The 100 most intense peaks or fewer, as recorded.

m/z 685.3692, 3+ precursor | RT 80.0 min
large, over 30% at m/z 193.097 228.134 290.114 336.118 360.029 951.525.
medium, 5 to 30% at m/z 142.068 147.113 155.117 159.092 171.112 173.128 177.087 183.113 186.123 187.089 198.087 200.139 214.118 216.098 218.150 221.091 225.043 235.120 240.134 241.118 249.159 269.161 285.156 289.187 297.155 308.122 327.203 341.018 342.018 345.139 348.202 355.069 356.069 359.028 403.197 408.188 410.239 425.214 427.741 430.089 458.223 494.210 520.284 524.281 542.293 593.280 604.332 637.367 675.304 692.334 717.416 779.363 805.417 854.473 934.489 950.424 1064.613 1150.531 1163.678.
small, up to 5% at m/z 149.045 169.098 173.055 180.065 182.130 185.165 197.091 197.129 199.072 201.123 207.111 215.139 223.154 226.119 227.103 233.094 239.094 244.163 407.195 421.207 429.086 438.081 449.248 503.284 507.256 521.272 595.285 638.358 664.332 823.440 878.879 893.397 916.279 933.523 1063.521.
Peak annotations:
147.113  y(1)
173.055  b(2)
198.087  int(GGT-H2O)
216.098  int(GGT)
228.134  int(LGG)
308.122  a(3)
327.203  int(VQV)
336.118  b(3)
345.139  int(TNE)
348.202  int(IPH)
427.741  y(7)++
449.248  int(PHIT)
458.223  int(ITNE)
503.284  y(4)
604.332  y(5)
637.367  y(11)-H2O++
692.334  int(PHITNE)
717.416  y(6)
854.473  y(7)
933.523  y(8)-H2O
934.489  y(8)-NH3
951.525  y(8)
1064.613  y(9)
1163.678  y(10)
Suggested sequence: GDYLGGTVQVIPHITNEIK (0.99)
Calculated monoisotopic mass: 2053.0844 Da
Precursor mass error: +0.7 ppm
Residues whose order the peaks leave open: G1-D2, L4-Q9, N16-I18

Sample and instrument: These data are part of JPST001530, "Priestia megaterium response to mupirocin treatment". In terms of species, the sample is from Priestia megaterium NBRC 15308 = ATCC 14581. Sample conditions: strain: NBRC 15308 (ATCC 14581). The protein sample was treated with trypsin for digestion. Spectra from Q Exactive.